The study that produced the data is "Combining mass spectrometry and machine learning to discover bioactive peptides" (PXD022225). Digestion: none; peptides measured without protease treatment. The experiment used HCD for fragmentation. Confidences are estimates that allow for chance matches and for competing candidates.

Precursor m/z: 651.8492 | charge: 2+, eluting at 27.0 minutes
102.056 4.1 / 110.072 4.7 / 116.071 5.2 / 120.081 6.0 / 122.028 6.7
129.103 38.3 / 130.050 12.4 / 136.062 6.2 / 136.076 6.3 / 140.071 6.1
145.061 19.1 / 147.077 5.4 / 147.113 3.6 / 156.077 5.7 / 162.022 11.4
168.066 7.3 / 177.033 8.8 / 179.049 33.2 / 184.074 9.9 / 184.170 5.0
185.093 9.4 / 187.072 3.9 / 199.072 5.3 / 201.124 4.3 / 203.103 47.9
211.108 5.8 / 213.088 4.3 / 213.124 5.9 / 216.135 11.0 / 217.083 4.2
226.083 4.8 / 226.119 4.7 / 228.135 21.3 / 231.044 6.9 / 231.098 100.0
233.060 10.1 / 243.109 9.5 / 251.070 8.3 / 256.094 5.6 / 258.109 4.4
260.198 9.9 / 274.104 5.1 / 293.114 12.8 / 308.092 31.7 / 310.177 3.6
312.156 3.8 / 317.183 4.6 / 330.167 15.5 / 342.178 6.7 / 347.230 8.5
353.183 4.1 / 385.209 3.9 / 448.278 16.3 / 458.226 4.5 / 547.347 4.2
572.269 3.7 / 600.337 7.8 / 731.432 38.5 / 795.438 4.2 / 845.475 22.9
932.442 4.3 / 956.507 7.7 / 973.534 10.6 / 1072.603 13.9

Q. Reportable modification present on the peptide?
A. No, none.

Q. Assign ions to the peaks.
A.
102.056	imm. E
185.093	int. PS
201.124	int. VT
203.103	a2
213.088	b2-H2O
216.135	int. SK
228.135	int. VQ
231.098	b2
243.109	int. QN
260.198	y2
312.156	b3-H2O
317.183	int. TSK
330.167	b3
342.178	int. VQN
347.230	y3
385.209	int. PSVT
448.278	y4
458.226	b4
547.347	y5
572.269	b5
600.337	int. PSVTSK
731.432	y7
845.475	y8
956.507	y9-NH3
973.534	y9
1072.603	y10

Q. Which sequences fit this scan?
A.
- TEVQNPSVTSKI [confident, 99%]

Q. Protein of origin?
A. Bifunctional epoxide hydrolase 2 (Ephx2, P34914), residues 543 to 554.

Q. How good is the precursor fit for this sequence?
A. Against the calculated m/z of 651.8486, the error is +0.9 ppm.

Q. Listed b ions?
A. b2, b3, b4 and b5.

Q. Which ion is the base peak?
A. The ion b2 gives the peak at m/z 231.098; it corresponds to the first 2 residues (TE), charge 1+.